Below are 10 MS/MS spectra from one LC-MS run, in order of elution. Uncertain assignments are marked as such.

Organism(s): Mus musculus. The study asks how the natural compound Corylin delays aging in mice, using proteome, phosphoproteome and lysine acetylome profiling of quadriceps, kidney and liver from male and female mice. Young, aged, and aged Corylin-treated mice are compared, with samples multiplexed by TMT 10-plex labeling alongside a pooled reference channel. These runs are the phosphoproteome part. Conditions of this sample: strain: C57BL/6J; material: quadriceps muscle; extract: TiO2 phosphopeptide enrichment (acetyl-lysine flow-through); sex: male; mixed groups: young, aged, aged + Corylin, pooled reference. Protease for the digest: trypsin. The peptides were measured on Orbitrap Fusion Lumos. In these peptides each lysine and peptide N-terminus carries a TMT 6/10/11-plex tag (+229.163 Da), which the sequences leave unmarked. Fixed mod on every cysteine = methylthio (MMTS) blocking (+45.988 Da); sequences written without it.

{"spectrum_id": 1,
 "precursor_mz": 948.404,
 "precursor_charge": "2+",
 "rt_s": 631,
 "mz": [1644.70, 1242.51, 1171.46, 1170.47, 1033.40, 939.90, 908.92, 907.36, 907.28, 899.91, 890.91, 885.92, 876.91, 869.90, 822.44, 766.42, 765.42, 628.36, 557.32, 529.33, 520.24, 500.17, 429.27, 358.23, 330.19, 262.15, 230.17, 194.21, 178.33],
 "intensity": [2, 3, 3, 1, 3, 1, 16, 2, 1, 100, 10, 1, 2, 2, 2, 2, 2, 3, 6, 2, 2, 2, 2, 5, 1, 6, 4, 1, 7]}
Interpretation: QAQAHGS[+79.9663]EEEEESR (0.99)
Matched peaks: y2 (262.15), y4 (520.24), y7 (907.36), b1 (358.23), b2 (429.27), b3 (557.32), b4 (628.36), b5 (765.42), b6 (822.44), y9-H3PO4 (1033.40), y10-H3PO4 (1170.47), a3 (529.33), cleaved tag (230.17)

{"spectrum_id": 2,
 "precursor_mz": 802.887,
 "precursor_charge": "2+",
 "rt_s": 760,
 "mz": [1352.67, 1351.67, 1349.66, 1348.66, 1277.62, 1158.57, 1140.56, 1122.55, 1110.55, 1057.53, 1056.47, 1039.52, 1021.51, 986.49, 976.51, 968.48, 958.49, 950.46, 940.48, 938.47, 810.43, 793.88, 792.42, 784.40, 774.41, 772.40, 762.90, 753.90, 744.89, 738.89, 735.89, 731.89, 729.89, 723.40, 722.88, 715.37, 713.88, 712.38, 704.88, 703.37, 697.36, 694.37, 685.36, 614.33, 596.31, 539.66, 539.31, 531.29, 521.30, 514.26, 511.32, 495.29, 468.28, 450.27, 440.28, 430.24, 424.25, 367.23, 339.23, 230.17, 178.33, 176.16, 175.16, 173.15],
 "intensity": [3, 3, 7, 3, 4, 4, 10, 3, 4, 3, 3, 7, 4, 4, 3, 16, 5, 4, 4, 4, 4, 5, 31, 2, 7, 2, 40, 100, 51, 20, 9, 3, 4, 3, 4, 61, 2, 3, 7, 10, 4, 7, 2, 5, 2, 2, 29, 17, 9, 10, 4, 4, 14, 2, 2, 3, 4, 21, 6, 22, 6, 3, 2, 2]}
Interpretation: HTAPSS[+79.9663]PSPGTRT (0.85); or HTAPSSPS[+79.9663]PGTRT (0.10)
The peaks do not settle the modification site.
Matched peaks for the leading candidate: y5 (531.29), y7 (715.37), b1 (367.23), b2 (468.28), b3 (539.31), b5 (723.40), y5-NH3 (514.26), y7-H2O (697.36), y8-H3PO4 (784.40), y10-H3PO4 (968.48), y11-H3PO4 (1039.52), y12-H3PO4 (1140.56), b2-H2O (450.27), b3-H2O (521.30), b6-H3PO4 (792.42), b8-H3PO4 (976.51), b8-H2O (1056.47), b12-H3PO4++ (694.37), a1 (339.23), a2 (440.28), a3 (511.32), precursor-H3PO4++ (753.90), precursor-H2O++ (793.88), internal-PSPGTR (596.31), cleaved tag (230.17)

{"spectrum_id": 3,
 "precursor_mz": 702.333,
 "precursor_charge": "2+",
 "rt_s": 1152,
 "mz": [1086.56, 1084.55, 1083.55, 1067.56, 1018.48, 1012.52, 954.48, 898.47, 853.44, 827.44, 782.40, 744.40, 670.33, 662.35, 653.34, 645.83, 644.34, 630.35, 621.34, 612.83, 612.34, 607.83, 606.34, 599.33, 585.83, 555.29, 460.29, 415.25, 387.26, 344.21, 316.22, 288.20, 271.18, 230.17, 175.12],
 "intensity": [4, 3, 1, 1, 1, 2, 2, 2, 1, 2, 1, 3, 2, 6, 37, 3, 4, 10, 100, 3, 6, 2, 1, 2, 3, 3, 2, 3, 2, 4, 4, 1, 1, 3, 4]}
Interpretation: NAM[+15.9949]GS[+79.9663]ASATIR (0.55); or NAM[+15.9949]GSAS[+79.9663]ATIR (0.40)
The peaks do not settle the modification site.
Matched peaks for the leading candidate: y1 (175.12), y2 (288.20), y4 (460.29), b1 (344.21), b2 (415.25), y2-NH3 (271.18), y8-H3PO4 (744.40), b9-H3PO4 (1018.48), a1 (316.22), a2 (387.26), precursor-H3PO4++ (653.34), precursor-CH4SO++ (670.33), cleaved tag (230.17)

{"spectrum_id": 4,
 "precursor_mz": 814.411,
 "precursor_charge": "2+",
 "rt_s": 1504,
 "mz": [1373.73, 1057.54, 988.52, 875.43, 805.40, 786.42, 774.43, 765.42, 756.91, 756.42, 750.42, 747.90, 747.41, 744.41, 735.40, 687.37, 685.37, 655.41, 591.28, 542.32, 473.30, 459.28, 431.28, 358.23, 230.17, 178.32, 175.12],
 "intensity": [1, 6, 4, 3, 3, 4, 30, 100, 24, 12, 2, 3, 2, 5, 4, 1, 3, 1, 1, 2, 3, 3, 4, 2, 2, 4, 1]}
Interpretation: SRS[+79.9663]LGGAVGSASGGR (0.90)
Matched peaks: y1 (175.12), y7 (591.28), y11 (875.43), y12 (988.52), b2 (473.30), y13-H3PO4 (1057.54), b3-H3PO4 (542.32), b4-H3PO4 (655.41), precursor-H3PO4++ (765.42), precursor-H2O++ (805.40), cleaved tag (230.17)

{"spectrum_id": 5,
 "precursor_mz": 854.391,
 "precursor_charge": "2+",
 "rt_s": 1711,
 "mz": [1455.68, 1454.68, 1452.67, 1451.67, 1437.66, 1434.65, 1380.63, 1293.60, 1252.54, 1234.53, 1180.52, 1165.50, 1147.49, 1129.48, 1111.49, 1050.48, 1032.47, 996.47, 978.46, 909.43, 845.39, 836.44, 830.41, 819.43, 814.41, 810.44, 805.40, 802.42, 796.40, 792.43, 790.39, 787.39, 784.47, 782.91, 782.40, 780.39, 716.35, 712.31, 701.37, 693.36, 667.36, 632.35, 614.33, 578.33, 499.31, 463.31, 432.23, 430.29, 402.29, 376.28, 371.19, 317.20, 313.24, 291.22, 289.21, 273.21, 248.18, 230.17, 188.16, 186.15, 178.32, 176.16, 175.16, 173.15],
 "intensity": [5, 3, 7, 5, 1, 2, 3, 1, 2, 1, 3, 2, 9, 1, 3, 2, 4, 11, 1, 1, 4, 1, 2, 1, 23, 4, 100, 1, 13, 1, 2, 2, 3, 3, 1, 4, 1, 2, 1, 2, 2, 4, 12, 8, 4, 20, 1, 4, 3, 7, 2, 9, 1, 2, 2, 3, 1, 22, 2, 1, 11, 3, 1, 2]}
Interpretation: SLS[+79.9663]DSESDDSK (0.99)
Matched peaks: y1 (376.28), y2 (463.31), y3 (578.33), y4 (693.36), y5 (780.39), y6 (909.43), y7 (996.47), y8 (1111.49), b1 (317.20), b2 (430.29), b4 (712.31), y7-H2O (978.46), y9-H3PO4 (1180.52), y10-H3PO4 (1293.60), b3-H3PO4 (499.31), b4-H3PO4 (614.33), b5-H3PO4 (701.37), b6-H3PO4 (830.41), b8-H3PO4 (1032.47), b9-H3PO4 (1147.49), b10-H3PO4 (1234.53), a1 (289.21), a2 (402.29), precursor-H3PO4++ (805.40), precursor-H2O++ (845.39), cleaved tag (230.17)

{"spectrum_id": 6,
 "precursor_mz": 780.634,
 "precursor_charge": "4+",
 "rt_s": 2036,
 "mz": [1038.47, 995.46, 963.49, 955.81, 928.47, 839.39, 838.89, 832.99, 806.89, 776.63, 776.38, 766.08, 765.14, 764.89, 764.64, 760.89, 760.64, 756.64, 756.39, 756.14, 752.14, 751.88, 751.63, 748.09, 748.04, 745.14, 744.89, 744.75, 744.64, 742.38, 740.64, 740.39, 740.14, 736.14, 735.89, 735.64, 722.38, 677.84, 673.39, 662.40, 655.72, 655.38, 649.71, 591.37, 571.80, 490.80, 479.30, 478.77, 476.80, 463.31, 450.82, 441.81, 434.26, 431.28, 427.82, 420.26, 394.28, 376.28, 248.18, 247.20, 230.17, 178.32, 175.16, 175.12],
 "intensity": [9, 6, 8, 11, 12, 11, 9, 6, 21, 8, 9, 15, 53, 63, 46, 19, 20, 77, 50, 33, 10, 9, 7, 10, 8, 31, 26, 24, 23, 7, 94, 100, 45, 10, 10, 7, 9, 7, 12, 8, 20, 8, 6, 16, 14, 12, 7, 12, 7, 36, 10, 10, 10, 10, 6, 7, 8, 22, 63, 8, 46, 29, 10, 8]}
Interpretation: S[+79.9663]KIISSSSDGSNM[+15.9949]EGESSYSKR (0.70); or SKIIS[+79.9663]SSSDGSNM[+15.9949]EGESSYSKR (0.05); or SKIISS[+79.9663]SSDGSNM[+15.9949]EGESSYSKR (0.05)
The peaks do not settle the modification site.
Matched peaks for the leading candidate: y1 (175.12), y6++ (478.77), y8++ (571.80), y13++ (838.89), b3++ (434.26), b4++ (490.80), b9++ (722.38), y13-CH4SO++ (806.89), b4-H3PO4++ (441.81), b9-H3PO4++ (673.39), b10-NH3++ (742.38), precursor-H3PO4++++ (756.14), precursor-CH4SO++++ (764.64), precursor-NH3++++ (776.38), cleaved tag (230.17), precursor-H3PO4++++ 13C (756.39), precursor-H3PO4++++ 13C2 (756.64), precursor-CH4SO++++ 13C (764.89), precursor-CH4SO++++ 13C2 (765.14), precursor-NH3++++ 13C (776.63), y13++ 13C (839.39)

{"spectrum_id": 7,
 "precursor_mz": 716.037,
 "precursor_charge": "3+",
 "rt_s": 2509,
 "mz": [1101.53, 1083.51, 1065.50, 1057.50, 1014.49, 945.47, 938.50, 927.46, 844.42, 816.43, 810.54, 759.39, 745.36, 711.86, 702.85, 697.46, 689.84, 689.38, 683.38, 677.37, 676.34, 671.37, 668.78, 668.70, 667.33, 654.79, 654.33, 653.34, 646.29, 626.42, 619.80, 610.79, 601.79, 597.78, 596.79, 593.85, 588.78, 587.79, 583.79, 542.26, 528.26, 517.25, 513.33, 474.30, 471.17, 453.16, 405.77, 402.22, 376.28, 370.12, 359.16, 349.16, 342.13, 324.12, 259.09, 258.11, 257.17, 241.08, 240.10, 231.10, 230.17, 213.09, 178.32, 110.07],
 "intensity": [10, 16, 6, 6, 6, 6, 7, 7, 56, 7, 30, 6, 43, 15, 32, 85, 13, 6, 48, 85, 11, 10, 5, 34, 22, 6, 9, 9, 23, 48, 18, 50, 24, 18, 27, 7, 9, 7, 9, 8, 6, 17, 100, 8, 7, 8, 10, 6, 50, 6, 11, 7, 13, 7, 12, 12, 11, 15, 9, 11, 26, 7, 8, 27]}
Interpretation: GDDEVVTSS[+79.9663]HLAIHK (0.50); or GDDEVVTS[+79.9663]SHLAIHK (0.45)
The peaks do not settle the modification site.
Matched peaks for the leading candidate: y1 (376.28), y2 (513.33), y2++ (257.17), y3 (626.42), y4 (697.46), y5 (810.54), y5++ (405.77), y6++ (474.30), b2 (402.22), b3 (517.25), b4 (646.29), b5 (745.36), b6 (844.42), b7 (945.47), b10++ (668.78), b7-H2O (927.46), b8-H2O (1014.49), b9-H3PO4 (1101.53), b10-H3PO4++ (619.80), b11-H3PO4++ (676.34), b12-H3PO4++ (711.86), a6 (816.43), precursor-H3PO4+++ (683.38), immonium H (110.07), cleaved tag (230.17)

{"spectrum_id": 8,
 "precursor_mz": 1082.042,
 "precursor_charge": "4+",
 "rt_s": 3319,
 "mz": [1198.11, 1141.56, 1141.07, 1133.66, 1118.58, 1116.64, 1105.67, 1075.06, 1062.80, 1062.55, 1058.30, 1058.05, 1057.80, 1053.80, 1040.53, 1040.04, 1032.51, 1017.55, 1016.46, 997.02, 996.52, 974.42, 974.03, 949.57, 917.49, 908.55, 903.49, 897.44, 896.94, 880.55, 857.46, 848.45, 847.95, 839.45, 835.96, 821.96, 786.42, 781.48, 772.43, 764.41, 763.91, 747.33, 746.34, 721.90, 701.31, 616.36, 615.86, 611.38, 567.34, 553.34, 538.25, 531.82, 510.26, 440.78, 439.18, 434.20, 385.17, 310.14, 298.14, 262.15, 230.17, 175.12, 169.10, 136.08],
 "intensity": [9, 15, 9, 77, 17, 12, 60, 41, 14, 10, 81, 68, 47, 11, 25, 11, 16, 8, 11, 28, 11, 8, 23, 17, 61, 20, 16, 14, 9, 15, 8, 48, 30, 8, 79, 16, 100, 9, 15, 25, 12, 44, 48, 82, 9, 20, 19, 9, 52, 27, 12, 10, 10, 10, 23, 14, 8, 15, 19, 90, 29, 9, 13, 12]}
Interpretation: GPARPSLPGAPPDEVYLSDSPAEPAPVKTGS[+79.9663]PSQGDSR (0.90); or GPARPSLPGAPPDEVYLSDSPAEPAPVKT[+79.9663]GSPSQGDSR (0.10)
The peaks do not settle the modification site.
Matched peaks for the leading candidate: y1 (175.12), y2 (262.15), y4 (434.20), y7 (746.34), y15++ (896.94), b4 (611.38), b7 (908.55), b9++ (531.82), b10 (1133.66), b10++ (567.34), b11++ (615.86), b13++ (721.90), b14++ (786.42), b15++ (835.96), b16++ (917.49), b17++ (974.03), b18++ (1017.55), b19++ (1075.06), b20++ (1118.58), y13-H3PO4++ (763.91), y15-H3PO4++ (847.95), y18-H3PO4++ (996.52), y19-H3PO4++ (1040.04), y21-H3PO4++ (1141.07), b10-NH3 (1116.64), a7 (880.55), a10 (1105.67), internal-PA (169.10), internal-PAE (298.14), internal-PPD (310.14), internal-SPAE (385.17), internal-PPDE (439.18), internal-PPDEV (538.25), internal-PPDEVY (701.31), immonium Y (136.08), cleaved tag (230.17), b11++ 13C (616.36), y15-H3PO4++ 13C (848.45), y15++ 13C (897.44), y19-H3PO4++ 13C (1040.53), y21-H3PO4++ 13C (1141.56)

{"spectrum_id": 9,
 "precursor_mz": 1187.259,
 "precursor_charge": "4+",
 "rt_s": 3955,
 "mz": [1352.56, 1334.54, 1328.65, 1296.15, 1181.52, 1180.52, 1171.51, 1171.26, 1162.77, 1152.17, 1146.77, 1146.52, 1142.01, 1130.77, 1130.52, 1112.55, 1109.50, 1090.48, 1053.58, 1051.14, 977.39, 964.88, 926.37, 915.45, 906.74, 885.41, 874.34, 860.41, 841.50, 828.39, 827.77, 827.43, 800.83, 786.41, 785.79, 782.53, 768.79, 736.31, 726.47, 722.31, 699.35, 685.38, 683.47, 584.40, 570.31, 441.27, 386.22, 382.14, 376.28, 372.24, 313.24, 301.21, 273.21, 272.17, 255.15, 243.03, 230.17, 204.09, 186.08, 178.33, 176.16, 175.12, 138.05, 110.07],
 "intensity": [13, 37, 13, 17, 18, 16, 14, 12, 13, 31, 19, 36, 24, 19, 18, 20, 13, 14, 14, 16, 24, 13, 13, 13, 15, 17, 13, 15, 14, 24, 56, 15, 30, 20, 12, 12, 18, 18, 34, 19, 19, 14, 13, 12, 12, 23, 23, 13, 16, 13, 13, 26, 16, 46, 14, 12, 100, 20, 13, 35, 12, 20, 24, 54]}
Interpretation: AAS[+79.9663]EEECLEDHEMEDGPTLKPAFGMTQGY[+79.9663]EGTLENPR (0.40); or AAS[+79.9663]EEECLEDHEMEDGPTLKPAFGMT[+79.9663]QGYEGTLENPR (0.35); or AAS[+79.9663]EEECLEDHEMEDGPT[+79.9663]LKPAFGMTQGYEGTLENPR (0.15)
The peaks do not settle the modification site.
Matched peaks for the leading candidate: y1 (175.12), y2 (272.17), y3 (386.22), y7 (786.41), y8 (915.45), b1 (301.21), b2 (372.24), b6 (926.37), y2-NH3 (255.15), b3-H3PO4 (441.27), b4-H3PO4 (570.31), b5-H3PO4 (699.35), b6-H3PO4 (828.39), b7-H3PO4 (977.39), b8-H3PO4 (1090.48), b10-H3PO4 (1334.54), b11-H3PO4++ (736.31), b12-H3PO4++ (800.83), a1 (273.21), precursor-H3PO4++++ (1162.77), internal-EDH (382.14), immonium H (110.07), cleaved tag (230.17)

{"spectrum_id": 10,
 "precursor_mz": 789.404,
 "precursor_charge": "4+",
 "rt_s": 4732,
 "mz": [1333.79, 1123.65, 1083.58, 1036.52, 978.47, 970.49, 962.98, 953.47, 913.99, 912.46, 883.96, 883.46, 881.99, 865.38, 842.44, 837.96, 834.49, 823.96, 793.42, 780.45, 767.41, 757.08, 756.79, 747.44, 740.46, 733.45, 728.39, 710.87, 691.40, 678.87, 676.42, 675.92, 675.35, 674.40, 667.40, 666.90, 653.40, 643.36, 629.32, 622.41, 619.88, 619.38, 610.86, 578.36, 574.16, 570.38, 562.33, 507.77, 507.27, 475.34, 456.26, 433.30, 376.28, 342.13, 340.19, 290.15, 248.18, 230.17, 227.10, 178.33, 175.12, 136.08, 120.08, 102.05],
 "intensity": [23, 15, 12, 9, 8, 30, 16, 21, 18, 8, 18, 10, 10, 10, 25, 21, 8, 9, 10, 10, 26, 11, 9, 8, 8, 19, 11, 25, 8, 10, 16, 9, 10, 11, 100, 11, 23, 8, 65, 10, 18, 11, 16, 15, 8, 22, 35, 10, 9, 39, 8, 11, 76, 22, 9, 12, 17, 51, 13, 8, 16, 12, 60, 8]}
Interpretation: EKPYFPIPEDCTFIQNVPLEDR (0.99)
Matched peaks: y1 (175.12), y2 (290.15), y5 (629.32), y6 (728.39), y7 (842.44), y8 (970.49), y9 (1083.58), b5 (1123.65), b5++ (562.33), b6++ (610.86), b7 (1333.79), b7++ (667.40), b9++ (780.45), b10++ (837.96), b11++ (912.46), b12++ (962.98), b13++ (1036.52), y8-NH3 (953.47), internal-PE (227.10), internal-IPE (340.19), internal-PED (342.13), immonium E (102.05), immonium F (120.08), immonium Y (136.08), cleaved tag (230.17)